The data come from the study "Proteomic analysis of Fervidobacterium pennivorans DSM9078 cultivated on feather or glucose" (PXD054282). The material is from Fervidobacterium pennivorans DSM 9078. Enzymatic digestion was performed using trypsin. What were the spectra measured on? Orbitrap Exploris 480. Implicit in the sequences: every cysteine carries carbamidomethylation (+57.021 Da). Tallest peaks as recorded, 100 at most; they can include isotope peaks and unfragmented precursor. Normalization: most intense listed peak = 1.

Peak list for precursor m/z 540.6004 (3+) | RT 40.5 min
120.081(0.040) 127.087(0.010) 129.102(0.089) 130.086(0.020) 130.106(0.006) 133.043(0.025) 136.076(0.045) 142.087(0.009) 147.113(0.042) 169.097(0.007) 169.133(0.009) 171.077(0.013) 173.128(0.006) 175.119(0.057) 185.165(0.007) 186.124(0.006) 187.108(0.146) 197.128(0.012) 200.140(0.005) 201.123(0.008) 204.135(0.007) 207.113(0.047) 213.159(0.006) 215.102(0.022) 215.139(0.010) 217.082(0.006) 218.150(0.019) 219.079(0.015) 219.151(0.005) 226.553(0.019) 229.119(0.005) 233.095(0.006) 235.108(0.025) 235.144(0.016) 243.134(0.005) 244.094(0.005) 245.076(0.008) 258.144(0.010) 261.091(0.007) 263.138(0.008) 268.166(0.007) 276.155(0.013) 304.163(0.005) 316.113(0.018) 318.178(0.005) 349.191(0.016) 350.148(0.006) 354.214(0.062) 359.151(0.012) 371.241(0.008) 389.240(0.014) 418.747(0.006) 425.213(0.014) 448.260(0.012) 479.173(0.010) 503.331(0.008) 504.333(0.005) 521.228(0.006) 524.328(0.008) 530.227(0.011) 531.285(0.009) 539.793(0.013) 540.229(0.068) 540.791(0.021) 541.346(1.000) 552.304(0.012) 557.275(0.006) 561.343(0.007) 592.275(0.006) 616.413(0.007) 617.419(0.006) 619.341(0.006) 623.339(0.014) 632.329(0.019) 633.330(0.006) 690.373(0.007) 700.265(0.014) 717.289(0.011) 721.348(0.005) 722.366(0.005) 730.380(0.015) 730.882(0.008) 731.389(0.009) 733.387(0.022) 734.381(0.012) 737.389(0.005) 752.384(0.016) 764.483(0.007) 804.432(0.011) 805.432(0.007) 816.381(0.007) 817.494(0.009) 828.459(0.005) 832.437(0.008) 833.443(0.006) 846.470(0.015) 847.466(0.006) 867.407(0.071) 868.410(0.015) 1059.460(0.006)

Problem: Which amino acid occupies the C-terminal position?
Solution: The residue is lysine (K).

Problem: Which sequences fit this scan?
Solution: CPSRTDVNELVMAK
Certainty: 0.99
Other candidates: n/a

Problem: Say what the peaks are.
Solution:
| m/z | ion |
|---|---|
| 129.102 | y1-H2O |
| 130.086 | y1-NH3 |
| 130.106 | y1-H2O isotope |
| 133.043 | a1 |
| 147.113 | y1 |
| 200.140 | y2-H2O |
| 201.123 | y2-NH3 |
| 218.150 | y2 |
| 219.151 | y2 isotope |
| 349.191 | y3 |
| 350.148 | b6-H2O++ |
| 359.151 | b6++ |
| 448.260 | y4 |
| 521.228 | b9-H2O++ |
| 530.227 | b9++ |
| 561.343 | y5 |
| 690.373 | y6 |
| 700.265 | b6-NH3 |
| 717.289 | b6 |
| 730.380 | y13++ |
| 730.882 | y13++ isotope |
| 731.389 | y13++ 2nd isotope |
| 804.432 | y7 |
| 805.432 | y7 isotope |
| 816.381 | b7 |
| 1059.460 | b9 |
Further peaks fit a co-eluting peptide: DVDEAYLEK [z=2] - b2 215.102, y2 276.155, y3 389.240, y4 552.304, y5 623.339, y6 752.384, y7 867.407